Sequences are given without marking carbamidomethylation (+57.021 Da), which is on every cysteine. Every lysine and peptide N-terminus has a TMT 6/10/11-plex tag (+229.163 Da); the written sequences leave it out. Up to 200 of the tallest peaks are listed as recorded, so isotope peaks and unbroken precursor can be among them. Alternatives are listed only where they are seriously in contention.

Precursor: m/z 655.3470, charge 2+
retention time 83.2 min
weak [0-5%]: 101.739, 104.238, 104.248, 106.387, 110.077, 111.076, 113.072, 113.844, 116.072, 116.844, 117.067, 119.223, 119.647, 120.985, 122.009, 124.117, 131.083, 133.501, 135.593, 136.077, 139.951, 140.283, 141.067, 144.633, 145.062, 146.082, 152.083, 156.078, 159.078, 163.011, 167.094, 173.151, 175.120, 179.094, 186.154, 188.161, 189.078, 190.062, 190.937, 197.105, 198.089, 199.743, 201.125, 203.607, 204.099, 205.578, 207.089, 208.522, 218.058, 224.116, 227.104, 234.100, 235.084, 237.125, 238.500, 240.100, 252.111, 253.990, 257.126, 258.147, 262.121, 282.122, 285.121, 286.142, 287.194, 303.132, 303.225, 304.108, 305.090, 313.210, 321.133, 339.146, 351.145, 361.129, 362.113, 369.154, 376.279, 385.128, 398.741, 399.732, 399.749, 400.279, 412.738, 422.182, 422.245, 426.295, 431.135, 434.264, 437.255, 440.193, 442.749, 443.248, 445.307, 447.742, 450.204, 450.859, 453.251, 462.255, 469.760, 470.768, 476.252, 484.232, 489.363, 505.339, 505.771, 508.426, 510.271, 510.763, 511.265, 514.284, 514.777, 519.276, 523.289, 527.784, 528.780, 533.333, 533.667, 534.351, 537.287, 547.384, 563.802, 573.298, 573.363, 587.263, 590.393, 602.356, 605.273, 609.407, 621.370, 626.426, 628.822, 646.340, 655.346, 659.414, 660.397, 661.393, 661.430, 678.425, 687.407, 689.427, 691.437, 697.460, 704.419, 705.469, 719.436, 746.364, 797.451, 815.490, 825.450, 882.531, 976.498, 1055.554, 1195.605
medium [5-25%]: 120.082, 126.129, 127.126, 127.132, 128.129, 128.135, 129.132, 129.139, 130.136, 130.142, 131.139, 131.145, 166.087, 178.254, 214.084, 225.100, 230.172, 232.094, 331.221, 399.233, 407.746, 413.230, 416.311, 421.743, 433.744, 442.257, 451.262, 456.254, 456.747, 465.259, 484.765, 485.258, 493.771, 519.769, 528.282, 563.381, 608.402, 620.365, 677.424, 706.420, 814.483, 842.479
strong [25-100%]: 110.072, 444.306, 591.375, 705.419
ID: TIFNHSGSAF
Confidence in the match: 99%
Modified residues: only the fixed ones
Formula: C57[13C]4H89N14[15N]O17
Precursor error: +9.8 ppm
Share of listed intensity explained: 70%
Bonds covered: 9 of 9
Source protein: Diguanylate cyclase and metal dependent phosphohydrolase (Dhaf_4565, B8FWR8)
Position in protein: 381-390
Measured neutral mass: 1308.679 Da
Matched peaks: 166.087 y1, 237.125 y2, 605.273 y6, 331.221 b1, 444.306 b2, 591.375 b3, 705.419 b4, 842.479 b5, 421.743 b5^2, 465.259 b6^2, 493.771 b7^2, 537.287 b8^2, 450.204 y5-18, 587.263 y6-18, 426.295 b2-18, 573.363 b3-18, 687.407 b4-18, 825.450 b5-17, 412.738 b5-18^2, 413.230 b5-17^2, 456.254 b6-18^2, 456.747 b6-17^2, 484.765 b7-18^2, 485.258 b7-17^2, 1055.554 b8-18, 528.282 b8-18^2, 563.802 b9-18^2, 303.225 a1, 416.311 a2, 563.381 a3, 677.424 a4, 814.483 a5, 646.340 p-18^2, 655.346 p^2, 117.067 internal SG-28, 131.083 internal SA-28, 141.067 internal SA-18, 145.062 internal SG, 159.078 internal SA, 197.105 internal HS-28, 207.089 internal HS-18, 214.084 internal SGS-18, 224.116 internal NH-28, 225.100 internal HS, 232.094 internal SGS, 252.111 internal NH, 262.121 internal FN, 282.122 internal HSG, 303.132 internal SGSA, 321.133 internal NHS-18, 339.146 internal NHS, 369.154 internal HSGS, 110.072 imm H, 120.082 imm F, 230.172 whole tag, 126.129 reporter, 127.126 reporter, 127.132 reporter, 128.129 reporter, 128.135 reporter, 129.132 reporter, 129.139 reporter, 130.136 reporter, 130.142 reporter, 131.139 reporter, 131.145 reporter, 111.076 imm H 13C, 422.245 b5^2 13C, 445.307 b2 13C, 528.780 b8-18^2 13C, 678.425 a4 13C, 706.420 b4 13C, 815.490 a5 13C

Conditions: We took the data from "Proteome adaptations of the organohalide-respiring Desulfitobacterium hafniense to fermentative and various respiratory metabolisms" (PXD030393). Species of origin: Desulfitobacterium hafniense DCB-2. Conditions of this sample: strain: DCB-2; material: cells; extract: OFF-Gel peptide fraction; fraction: 09. Enzyme: trypsin. Spectra from Orbitrap Fusion Lumos, fragmentation method HCD.